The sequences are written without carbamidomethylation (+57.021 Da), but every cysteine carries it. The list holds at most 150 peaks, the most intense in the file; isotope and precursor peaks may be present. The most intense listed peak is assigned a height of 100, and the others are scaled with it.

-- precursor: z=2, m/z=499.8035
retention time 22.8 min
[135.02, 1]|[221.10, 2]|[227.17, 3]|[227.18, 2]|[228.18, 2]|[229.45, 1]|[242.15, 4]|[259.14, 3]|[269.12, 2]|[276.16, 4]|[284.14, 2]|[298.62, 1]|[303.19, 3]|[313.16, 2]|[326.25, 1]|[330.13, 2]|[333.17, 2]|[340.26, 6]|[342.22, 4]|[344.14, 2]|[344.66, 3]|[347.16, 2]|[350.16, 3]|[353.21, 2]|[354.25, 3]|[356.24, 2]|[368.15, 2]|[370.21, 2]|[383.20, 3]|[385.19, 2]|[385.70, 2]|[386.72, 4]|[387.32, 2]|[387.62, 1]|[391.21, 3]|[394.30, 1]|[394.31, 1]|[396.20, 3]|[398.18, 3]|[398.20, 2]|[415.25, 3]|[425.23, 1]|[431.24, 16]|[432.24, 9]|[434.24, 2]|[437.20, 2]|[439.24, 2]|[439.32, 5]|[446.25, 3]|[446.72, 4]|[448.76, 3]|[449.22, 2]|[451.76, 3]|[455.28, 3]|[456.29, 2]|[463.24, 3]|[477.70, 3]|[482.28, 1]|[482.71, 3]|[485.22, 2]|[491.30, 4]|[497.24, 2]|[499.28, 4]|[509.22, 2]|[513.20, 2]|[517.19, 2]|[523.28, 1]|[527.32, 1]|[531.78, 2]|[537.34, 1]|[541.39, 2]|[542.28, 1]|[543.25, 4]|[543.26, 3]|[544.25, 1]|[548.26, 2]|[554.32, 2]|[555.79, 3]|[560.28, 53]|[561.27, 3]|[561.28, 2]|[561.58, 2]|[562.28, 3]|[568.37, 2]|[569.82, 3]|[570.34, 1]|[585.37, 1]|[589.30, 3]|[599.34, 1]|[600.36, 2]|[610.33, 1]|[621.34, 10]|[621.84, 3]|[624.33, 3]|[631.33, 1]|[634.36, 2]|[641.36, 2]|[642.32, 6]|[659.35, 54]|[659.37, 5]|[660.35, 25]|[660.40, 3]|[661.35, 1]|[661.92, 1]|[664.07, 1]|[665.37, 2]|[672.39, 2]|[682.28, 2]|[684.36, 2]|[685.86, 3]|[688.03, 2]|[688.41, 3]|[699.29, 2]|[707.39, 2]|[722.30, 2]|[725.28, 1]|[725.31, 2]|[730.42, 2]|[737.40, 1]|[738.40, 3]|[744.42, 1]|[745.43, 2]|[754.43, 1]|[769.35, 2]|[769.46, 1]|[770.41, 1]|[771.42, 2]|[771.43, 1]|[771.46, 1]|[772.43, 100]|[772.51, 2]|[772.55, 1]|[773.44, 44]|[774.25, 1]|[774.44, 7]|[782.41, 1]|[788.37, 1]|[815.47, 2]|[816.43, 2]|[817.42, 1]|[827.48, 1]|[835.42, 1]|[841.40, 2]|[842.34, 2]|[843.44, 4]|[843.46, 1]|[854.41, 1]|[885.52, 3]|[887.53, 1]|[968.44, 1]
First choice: IIIVNRDR, probability 0.75; else none of these, probability 0.25
Neutral mass: 997.592 Da
Annotation:
227.17,b2
340.26,b3
386.72,y6 2+
439.32,b4
446.25,y3
491.30,p-NH3 2+
542.28,y4-H2O
543.26,y4-NH3
560.28,y4
561.28,y4 isotope
641.36,y5-H2O
642.32,y5-NH3
659.35,y5
660.35,y5 isotope
661.35,y5 2nd isotope
754.43,y6-H2O
772.43,y6
773.44,y6 isotope
774.44,y6 2nd isotope
885.52,y7

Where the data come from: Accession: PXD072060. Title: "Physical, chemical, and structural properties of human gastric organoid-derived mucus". Species in the dataset: Homo sapiens and Sus scrofa domesticus. Digestion protease: trypsin. Instrument: Bruker Daltonics timsTOF series.